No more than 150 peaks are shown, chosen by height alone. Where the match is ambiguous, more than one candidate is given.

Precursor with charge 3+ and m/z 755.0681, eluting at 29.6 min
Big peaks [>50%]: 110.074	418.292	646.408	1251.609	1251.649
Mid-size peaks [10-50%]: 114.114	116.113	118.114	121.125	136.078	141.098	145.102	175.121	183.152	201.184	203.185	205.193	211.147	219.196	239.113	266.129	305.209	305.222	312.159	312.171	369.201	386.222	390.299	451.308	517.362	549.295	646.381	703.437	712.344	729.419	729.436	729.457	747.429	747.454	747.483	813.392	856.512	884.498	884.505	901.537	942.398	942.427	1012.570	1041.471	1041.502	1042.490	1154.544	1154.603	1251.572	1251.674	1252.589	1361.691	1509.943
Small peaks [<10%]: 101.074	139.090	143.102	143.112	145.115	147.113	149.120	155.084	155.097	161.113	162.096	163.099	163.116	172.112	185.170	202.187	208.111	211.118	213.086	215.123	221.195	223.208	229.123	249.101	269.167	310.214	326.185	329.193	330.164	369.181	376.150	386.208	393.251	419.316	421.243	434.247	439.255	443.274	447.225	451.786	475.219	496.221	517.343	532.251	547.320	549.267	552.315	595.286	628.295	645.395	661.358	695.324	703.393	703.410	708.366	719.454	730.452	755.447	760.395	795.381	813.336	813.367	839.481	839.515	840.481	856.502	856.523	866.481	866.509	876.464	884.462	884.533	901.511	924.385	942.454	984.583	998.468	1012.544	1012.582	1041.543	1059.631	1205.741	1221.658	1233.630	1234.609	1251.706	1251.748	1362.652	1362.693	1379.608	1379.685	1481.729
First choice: [iTRAQ8plex]-IVETHQPIVETYYGPGR
Reliability: 99%
Molecular formula: C96[13C]7H159N26[15N]O30
Monoisotopic mass: 2262.1951 Da
Share of listed intensity explained: 44%
Cleavages seen: 14 of 16
Source protein: Conserved oligomeric Golgi complex subunit 4 (COG4, A0ABI7WAH7)
Species: Felis catus
Order not shown by the fragments: P15-G16
Assigned peaks: 175.12 -> y1 | 329.19 -> y3 | 386.21 -> y4 | 712.34 -> y6 | 813.39 -> y7 | 942.43 -> y8 | 1041.50 -> y9 | 1154.60 -> y10 | 1251.65 -> y11 | 1379.69 -> y12 | 418.29 -> b1 | 517.36 -> b2 | 646.41 -> b3 | 747.45 -> b4 | 884.51 -> b5 | 1012.57 -> b6 | 312.17 -> y3-17 | 369.18 -> y4-17 | 532.25 -> y5-17 | 695.32 -> y6-17 | 795.38 -> y7-18 | 1233.63 -> y11-18 | 1234.61 -> y11-17 | 1361.69 -> y12-18 | 1362.65 -> y12-17 | 729.44 -> b4-18 | 866.51 -> b5-18 | 390.30 -> a1 | 856.52 -> a5 | 984.58 -> a6 | 211.12 -> internal TH-28 | 239.11 -> internal TH | 310.21 -> internal PIV | 330.16 -> internal VET | 439.26 -> internal PIVE | 110.07 -> imm. H | 136.08 -> imm. Y | 114.11 -> tag reporter | 116.11 -> tag reporter | 118.11 -> tag reporter | 1362.69 -> y12-18 13C

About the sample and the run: The sample material stems from Felis catus. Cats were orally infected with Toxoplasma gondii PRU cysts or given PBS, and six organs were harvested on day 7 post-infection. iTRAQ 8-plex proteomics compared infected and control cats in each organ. The sample: time: 7 days post-infection. The digesting enzyme was trypsin. Data acquired on TripleTOF 5600.